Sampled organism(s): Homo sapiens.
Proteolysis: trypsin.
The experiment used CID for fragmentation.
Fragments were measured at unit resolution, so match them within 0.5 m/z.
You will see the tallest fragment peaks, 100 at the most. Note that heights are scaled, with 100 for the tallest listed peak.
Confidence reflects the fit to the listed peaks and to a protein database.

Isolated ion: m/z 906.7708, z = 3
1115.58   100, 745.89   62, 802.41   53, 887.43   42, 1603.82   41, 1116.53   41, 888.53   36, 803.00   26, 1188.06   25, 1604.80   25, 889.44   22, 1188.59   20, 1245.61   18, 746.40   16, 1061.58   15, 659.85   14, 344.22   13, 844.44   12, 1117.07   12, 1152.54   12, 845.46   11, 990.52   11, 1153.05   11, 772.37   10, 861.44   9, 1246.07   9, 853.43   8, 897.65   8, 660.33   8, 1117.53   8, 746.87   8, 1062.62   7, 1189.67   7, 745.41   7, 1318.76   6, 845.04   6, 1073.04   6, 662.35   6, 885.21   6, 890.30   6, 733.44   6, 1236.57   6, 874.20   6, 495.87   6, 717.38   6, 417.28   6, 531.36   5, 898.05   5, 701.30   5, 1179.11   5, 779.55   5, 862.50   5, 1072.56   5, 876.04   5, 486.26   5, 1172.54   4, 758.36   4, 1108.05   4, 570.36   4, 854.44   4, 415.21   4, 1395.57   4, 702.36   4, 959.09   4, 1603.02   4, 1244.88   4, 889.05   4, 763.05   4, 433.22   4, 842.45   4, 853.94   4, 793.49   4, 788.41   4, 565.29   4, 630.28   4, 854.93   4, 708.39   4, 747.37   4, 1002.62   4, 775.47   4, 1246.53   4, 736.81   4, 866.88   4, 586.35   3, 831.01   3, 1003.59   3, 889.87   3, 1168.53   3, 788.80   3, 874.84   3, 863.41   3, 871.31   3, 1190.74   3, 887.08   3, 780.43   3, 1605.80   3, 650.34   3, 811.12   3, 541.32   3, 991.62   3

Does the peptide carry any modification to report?
Yes, it has a TMTpro tag on the N-terminus.

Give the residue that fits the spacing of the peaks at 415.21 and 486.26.
The peaks are 71.05 apart, matching alanine (A) with residue mass 71.04.

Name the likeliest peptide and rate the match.
#1 (tmtpro)-QASAAQEAQEDGLPDTSSAAAADPL, confident, 99%

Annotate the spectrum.
1115.58 [y12+], 745.89 [b12++], 802.41 [y9+], 1603.82 [b13+], 1116.53 [y12+ iso1], 1188.06 [b22++], 1604.80 [b13+ iso1], 1245.61 [b23++], 1061.58 [b8+], 659.85 [b10++], 344.22 [y3+], 844.44 [b6-NH3+], 1117.07 [b20++], 1152.54 [b21++], 990.52 [b7+], 861.44 [b6+], 1062.62 [b8+ iso1], 1318.76 [b10+], 662.35 [b4+], 733.44 [b5+], 862.50 [b6+ iso1], 486.26 [y5+], 415.21 [y4+], 959.09 [b16++], 433.22 [b1+], 1002.62 [b17++], 991.62 [b7+ iso1]

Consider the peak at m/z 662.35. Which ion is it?
m/z 662.35 represents b4+, namely the first 4 residues (QASA), charge 1+.